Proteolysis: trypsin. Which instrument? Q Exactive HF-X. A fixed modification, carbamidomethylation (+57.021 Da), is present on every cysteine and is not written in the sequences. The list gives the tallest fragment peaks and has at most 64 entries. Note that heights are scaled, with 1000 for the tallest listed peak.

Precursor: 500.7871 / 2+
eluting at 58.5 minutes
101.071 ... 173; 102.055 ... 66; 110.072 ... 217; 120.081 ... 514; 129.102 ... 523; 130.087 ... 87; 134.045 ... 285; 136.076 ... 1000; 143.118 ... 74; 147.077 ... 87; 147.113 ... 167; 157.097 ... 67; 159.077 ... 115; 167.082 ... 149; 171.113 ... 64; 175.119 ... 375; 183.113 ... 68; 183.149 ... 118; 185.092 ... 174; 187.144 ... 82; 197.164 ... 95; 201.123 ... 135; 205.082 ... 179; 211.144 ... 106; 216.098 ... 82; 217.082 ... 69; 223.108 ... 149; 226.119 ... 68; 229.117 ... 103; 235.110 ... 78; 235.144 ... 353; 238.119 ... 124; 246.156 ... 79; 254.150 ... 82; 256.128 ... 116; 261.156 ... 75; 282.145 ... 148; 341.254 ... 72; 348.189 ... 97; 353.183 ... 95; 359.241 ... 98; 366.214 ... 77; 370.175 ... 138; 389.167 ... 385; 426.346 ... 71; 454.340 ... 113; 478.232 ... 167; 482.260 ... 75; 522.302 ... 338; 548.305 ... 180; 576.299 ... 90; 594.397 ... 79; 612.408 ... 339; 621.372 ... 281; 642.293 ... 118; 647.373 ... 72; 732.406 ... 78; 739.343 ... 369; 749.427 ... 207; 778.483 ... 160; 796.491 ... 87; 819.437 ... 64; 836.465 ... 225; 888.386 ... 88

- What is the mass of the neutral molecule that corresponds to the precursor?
  Evaluating 2 × (m/z − 1.00728) gives 999.560 Da.

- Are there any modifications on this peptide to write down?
  The answer is no.

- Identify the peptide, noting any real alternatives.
  KVIISAPSAD
Confidence: 99%

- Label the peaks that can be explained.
  134.045 y1
205.082 y2
389.167 y4
341.254 b3
454.340 b4
612.408 b6
796.491 b8
211.144 b2-NH3
594.397 b6-H2O
778.483 b8-H2O
426.346 a4

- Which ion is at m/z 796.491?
  Peak m/z 796.491 -> b8: the first 8 residues (KVIISAPS), charge 1+.

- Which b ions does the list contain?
  b3, b4, b6 and b8.

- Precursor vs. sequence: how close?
  Against the calculated m/z of 500.7873, the error is -0.4 ppm.

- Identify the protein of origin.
  Glyceraldehyde-3-phosphate dehydrogenase (DPMN_123012, A0A9D4GTI0, Dreissena polymorpha), residues 118 to 127.